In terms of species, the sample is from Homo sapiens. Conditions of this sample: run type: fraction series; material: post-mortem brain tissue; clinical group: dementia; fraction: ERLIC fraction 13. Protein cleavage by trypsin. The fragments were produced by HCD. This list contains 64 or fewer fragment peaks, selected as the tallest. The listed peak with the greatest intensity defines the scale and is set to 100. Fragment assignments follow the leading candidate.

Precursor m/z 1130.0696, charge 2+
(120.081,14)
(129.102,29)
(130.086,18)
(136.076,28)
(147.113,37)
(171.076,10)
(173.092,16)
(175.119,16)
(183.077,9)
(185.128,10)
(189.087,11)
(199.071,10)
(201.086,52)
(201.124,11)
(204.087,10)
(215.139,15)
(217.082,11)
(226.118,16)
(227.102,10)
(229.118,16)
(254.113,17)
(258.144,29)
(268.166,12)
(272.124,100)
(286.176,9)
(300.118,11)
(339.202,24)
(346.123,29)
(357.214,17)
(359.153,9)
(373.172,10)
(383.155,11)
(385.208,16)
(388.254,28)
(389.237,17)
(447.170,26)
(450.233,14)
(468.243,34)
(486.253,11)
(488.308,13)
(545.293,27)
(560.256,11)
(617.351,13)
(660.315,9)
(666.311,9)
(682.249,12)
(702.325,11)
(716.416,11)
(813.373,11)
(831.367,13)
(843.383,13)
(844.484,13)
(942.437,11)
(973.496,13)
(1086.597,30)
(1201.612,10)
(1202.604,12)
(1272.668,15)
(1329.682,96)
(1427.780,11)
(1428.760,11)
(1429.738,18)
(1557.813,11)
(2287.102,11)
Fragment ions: 147.113 = y1 +K, 389.237 = y3 +LQ(deam), 488.308 = y4 +V, 617.351 = y5 +E, 716.416 = y6 +V, 844.484 = y7 +Q, 1086.597 = y9 +LE, 1201.612 = y10 +D, 1272.668 = y11 +A, 1329.682 = y12 +G, 1428.760 = y13 +V, 1557.813 = y14 +E, 201.086 = b2 +EA, 272.124 = b3 +A, 385.208 = b4 +L, 486.253 = b5 +T, 702.325 = b7 +SE, 831.367 = b8 +E, 129.102 = y1-H2O, 130.086 = y1-NH3, 258.144 = y2-H2O, 183.077 = b2-H2O, 254.113 = b3-H2O, 468.243 = b5-H2O, 813.373 = b8-H2O, 173.092 = a2, 357.214 = a4, 171.076 = internal-TS-H2O, 185.128 = internal-AL, 189.087 = internal-TS, 199.071 = internal-SE-H2O, 201.124 = internal-EV-CO, 215.139 = internal-LT, 217.082 = internal-SE, 229.118 = internal-EV, 268.166 = internal-ALT-H2O, 286.176 = internal-ALT, 346.123 = internal-SEE, 447.170 = internal-TSEE
Proposed peptide: EAALTSEEVGADLEQVEVLQ(deam)K - very strong
Modified residues: deamidation on Q20
Error: +3.6 ppm
Share of listed intensity explained: 70%
Protein: Spectrin alpha chain, non-erythrocytic 1 (SPTAN1, Q13813)
Residues whose order the peaks leave open: E1-A2, S6-E7, L13-E14, L19-Q20